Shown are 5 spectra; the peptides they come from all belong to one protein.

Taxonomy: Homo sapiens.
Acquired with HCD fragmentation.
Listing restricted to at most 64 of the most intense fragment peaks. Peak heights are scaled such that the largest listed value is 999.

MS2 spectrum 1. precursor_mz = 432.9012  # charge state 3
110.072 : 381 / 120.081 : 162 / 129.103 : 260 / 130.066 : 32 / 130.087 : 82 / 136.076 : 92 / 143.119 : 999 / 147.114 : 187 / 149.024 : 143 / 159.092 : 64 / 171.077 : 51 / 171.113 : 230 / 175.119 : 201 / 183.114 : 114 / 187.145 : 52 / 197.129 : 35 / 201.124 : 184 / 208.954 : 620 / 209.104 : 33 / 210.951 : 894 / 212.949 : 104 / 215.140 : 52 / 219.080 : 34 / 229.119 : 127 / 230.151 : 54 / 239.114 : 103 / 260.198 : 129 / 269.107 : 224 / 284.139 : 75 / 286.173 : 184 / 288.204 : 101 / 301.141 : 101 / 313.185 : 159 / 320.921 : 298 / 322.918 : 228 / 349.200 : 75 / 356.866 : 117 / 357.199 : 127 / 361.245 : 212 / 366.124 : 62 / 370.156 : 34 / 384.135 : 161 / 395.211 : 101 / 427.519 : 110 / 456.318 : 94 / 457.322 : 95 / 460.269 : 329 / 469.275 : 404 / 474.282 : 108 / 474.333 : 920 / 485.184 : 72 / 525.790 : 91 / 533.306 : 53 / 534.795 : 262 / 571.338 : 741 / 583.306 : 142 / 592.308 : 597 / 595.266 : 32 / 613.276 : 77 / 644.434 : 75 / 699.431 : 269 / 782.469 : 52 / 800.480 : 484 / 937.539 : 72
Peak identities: 175.12: y1 +R; 288.20: y2 +I; 474.28: y3 +W; 571.34: y4 +P; 286.17: y4²⁺; 699.43: y5 +K; 800.48: y6 +T; 937.54: y7 +H; 469.28: y7²⁺; 313.19: y7³⁺; 534.80: y8²⁺ +M; 356.87: y8³⁺; 592.31: y9²⁺ +D; 229.12: b2 +LD; 782.47: y6-H2O; 460.27: y7-H2O²⁺; 525.79: y8-H2O²⁺; 583.31: y9-H2O²⁺; 201.12: a2; 370.16: int(MHT); 384.14: int(DMH); 485.18: int(DMHT); 110.07: Imm-H; 159.09: Imm-W; 357.20: y8³⁺ isotope
Putative IDs:
  LDMHTKPWIR (0.99)

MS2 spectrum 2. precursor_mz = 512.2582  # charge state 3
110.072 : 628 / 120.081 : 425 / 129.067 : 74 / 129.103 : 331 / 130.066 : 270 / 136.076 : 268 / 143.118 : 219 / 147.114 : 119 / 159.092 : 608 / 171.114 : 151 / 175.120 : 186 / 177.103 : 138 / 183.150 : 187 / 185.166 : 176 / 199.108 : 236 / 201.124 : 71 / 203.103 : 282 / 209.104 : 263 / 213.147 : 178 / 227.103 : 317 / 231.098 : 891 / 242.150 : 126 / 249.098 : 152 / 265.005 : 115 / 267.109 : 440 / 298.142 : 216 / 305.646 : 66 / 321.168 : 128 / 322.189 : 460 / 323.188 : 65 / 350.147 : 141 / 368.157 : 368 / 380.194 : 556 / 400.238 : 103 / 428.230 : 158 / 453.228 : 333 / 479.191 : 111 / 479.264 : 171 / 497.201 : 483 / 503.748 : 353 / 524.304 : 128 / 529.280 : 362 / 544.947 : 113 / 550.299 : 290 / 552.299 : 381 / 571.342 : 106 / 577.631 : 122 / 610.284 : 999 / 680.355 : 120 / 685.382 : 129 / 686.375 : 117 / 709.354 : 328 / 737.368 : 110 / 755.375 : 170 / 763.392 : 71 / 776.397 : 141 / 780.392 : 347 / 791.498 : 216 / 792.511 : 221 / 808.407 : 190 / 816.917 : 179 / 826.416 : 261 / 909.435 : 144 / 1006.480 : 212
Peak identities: 231.10: y2 +PD; 368.16: y3 +H; 497.20: y4 +E; 610.28: y5 +I; 305.65: y5²⁺; 709.35: y6 +V; 780.39: y7 +A; 909.44: y8 +E; 1006.48: y9 +P; 503.75: y9²⁺; 129.07: b2 +AG; 242.15: b3 +L; 428.23: b4 +W; 529.28: b5 +T; 755.38: b7 +PE; 826.42: b8 +A; 350.15: y3-H2O; 479.19: y4-H2O; 737.37: b7-H2O; 808.41: b8-H2O; 400.24: a4; 143.12: int(GL-CO); 171.11: int(GL); 199.11: int(TP); 227.10: int(PE); 249.10: int(EH-H2O); 267.11: int(EH); 298.14: int(PEA); 380.19: int(IEH); 479.26: int(VIEH); 110.07: Imm-H; 159.09: Imm-W
Putative IDs:
  AGLWTPEAVIEHPD (0.99)

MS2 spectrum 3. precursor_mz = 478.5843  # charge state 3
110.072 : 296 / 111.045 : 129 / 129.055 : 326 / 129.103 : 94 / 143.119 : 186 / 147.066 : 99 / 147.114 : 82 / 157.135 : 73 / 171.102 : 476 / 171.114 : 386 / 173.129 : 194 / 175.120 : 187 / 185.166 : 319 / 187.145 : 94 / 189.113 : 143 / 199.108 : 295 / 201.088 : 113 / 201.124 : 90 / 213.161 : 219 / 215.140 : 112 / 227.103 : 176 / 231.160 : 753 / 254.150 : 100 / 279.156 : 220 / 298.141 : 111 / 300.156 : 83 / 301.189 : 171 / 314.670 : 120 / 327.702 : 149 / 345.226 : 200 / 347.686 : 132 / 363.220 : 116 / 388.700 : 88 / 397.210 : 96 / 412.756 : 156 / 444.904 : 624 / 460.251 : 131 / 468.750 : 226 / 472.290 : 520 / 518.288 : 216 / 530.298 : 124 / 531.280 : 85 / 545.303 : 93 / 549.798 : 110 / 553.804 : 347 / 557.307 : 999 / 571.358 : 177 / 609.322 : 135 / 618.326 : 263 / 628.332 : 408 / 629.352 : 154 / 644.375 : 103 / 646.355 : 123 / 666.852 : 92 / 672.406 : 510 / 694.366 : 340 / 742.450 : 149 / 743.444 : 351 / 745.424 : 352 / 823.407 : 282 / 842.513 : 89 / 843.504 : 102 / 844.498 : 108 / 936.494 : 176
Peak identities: 175.12: y1 +R; 345.23: y3 +AV; 460.25: y4 +D; 557.31: y5 +P; 279.16: y5²⁺; 694.37: y6 +H; 347.69: y6²⁺; 823.41: y7 +E; 936.49: y8 +I; 468.75: y8²⁺; 518.29: y9²⁺ +V; 553.80: y10²⁺ +A; 618.33: y11²⁺ +E; 666.85: y12²⁺ +P; 444.90: y12³⁺; 199.11: b2 +TP; 609.32: y11-H2O²⁺; 171.11: a2; 300.16: a3; 298.14: int(PEA); 397.21: int(PEAV); 110.07: Imm-H
Putative IDs:
  TPEAVIEHPDAVR (0.99)

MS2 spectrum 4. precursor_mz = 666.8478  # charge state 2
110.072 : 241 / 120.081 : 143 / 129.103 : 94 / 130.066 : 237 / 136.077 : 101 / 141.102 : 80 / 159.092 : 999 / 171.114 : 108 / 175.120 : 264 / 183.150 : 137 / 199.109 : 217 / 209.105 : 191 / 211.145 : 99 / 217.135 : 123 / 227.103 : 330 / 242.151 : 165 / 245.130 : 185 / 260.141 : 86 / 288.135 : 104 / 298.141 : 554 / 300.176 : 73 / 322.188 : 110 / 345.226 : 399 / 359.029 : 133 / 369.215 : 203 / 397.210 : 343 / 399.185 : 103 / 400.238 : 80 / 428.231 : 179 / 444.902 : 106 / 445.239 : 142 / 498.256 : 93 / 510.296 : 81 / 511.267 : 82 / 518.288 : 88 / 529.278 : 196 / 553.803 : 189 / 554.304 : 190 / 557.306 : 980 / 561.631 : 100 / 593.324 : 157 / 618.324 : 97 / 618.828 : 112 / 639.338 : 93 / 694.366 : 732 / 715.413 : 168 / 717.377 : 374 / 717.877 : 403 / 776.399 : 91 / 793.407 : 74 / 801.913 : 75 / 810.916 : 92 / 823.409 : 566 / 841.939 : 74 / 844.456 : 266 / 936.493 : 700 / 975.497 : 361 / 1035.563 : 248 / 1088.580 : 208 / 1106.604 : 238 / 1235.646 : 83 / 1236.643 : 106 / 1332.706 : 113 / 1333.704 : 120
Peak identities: 175.12: y1 +R; 345.23: y3 +AV; 557.31: y5 +PD; 694.37: y6 +H; 823.41: y7 +E; 936.49: y8 +I; 1035.56: y9 +V; 518.29: y9²⁺; 1106.60: y10 +A; 553.80: y10²⁺; 1235.65: y11 +E; 618.32: y11²⁺; 227.10: b2 +PE; 298.14: b3 +A; 397.21: b4 +V; 510.30: b5 +I; 639.34: b6 +E; 776.40: b7 +H; 1088.58: y10-H2O; 199.11: a2; 369.22: a4; 1332.71: prec; 171.11: int(AV); 110.07: Imm-H; 554.30: y10²⁺ isotope; 618.83: y11²⁺ isotope; 1236.64: y11 isotope; 1333.70: prec isotope
Putative IDs:
  PEAVIEHPDAVR (0.99)

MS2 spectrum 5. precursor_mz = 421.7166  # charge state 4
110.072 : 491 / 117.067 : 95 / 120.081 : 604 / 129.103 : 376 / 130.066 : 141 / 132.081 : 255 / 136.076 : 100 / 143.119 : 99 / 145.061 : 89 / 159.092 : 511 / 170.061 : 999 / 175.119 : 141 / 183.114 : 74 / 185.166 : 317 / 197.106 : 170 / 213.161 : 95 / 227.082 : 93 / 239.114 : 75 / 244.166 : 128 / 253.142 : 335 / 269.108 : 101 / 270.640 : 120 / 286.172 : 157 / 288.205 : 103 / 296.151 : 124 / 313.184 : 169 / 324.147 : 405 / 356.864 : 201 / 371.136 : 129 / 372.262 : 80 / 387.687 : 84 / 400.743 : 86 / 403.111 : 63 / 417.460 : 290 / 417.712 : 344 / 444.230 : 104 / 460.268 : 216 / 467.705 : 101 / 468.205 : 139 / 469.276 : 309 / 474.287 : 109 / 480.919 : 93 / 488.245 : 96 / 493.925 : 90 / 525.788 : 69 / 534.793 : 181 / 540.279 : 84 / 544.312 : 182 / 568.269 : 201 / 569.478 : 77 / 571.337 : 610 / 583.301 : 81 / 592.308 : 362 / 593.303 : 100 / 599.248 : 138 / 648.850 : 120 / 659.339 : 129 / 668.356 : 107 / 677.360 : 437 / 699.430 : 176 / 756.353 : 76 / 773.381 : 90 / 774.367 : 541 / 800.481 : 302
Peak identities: 175.12: y1 +R; 288.21: y2 +I; 474.29: y3 +W; 571.34: y4 +P; 286.17: y4²⁺; 699.43: y5 +K; 800.48: y6 +T; 400.74: y6²⁺; 469.28: y7²⁺ +H; 313.18: y7³⁺; 534.79: y8²⁺ +M; 356.86: y8³⁺; 592.31: y9²⁺ +D; 648.85: y10²⁺ +L; 677.36: y11²⁺ +G; 480.92: y12³⁺ +S; 460.27: y7-H2O²⁺; 525.79: y8-H2O²⁺; 583.30: y9-H2O²⁺; 668.36: y11-H2O²⁺; 417.46: prec-NH3⁴⁺; 117.07: int(GS-CO); 145.06: int(GS); 239.11: int(HT); 269.11: int(MH); 110.07: Imm-H; 159.09: Imm-W; 417.71: prec-NH3⁴⁺ isotope
Putative IDs:
  WGSGLDMHTKPWIR (0.99)

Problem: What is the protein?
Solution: S-methylmethionine--homocysteine S-methyltransferase BHMT2 (BHMT2, Q9H2M3).

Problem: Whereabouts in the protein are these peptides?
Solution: AGLWTPEAVIEHPD (41-54), TPEAVIEHPDAVR (45-57), PEAVIEHPDAVR (46-57), WGSGLDMHTKPWIR (322-335), LDMHTKPWIR (326-335).

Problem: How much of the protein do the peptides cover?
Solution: 31 of the 363 residues, or 9%.